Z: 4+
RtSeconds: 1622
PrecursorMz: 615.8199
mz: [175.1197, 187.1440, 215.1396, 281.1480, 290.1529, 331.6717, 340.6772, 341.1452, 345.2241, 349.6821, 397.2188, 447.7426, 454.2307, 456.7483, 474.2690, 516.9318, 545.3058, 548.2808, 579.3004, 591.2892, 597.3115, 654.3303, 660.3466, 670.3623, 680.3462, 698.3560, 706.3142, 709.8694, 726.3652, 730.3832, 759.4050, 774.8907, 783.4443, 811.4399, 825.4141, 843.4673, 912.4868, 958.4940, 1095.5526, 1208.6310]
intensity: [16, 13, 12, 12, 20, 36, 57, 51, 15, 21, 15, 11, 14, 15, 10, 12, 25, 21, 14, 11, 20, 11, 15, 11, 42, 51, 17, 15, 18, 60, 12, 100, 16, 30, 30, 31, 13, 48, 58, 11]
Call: RHTTTTLTPDQIHDIGQAEVAR (confident, 99%)
Modified residues: none
Calculated mass: 2459.2517 Da
Precursor mass error: -0.5 ppm
Share of listed intensity explained: 90%
Backbone bonds with an ion: 14 of 21
Protein match: Conserved hypothetical cytosolic protein (CCNA_01109, A0A0H3C8N6)
Position in protein: 275-296
Assigned peaks:
| m/z | ion |
|---|---|
| 175.1197 | y1 |
| 187.1440 | int(TL-28) |
| 215.1396 | int(TL) |
| 290.1529 | b5-18(2+) |
| 340.6772 | b6-18(2+) |
| 341.1452 | int(PDQ) |
| 345.2241 | y3 |
| 349.6821 | b6(2+) |
| 397.2188 | b7-18(2+) |
| 447.7426 | b8-18(2+) |
| 454.2307 | int(PDQI) |
| 456.7483 | b8(2+) |
| 474.2690 | y4 |
| 516.9318 | y14(3+) |
| 545.3058 | y5 |
| 548.2808 | y10(2+) |
| 579.3004 | b5-18 |
| 591.2892 | int(PDQIH) |
| 597.3115 | b5 |
| 670.3623 | a6 |
| 680.3462 | b6-18 |
| 698.3560 | b6 |
| 706.3142 | int(PDQIHD) |
| 726.3652 | y13(2+) |
| 730.3832 | y7 |
| 774.8907 | y14(2+) |
| 783.4443 | a7 |
| 811.4399 | b7 |
| 825.4141 | y15(2+) |
| 843.4673 | y8 |
| 912.4868 | b8 |
| 958.4940 | y9 |
| 1095.5526 | y10 |
| 1208.6310 | y11 |

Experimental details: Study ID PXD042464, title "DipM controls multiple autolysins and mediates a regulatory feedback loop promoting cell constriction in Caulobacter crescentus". Sample organism: Caulobacter vibrioides. Recorded for this sample: strain: NA1000 derivative; material: cells; extract: anti-FLAG co-immunoprecipitation after formaldehyde crosslinking. The proteins underwent trypsin digestion. Mass spectrometer: Q Exactive Plus. Fragmentation method: HCD.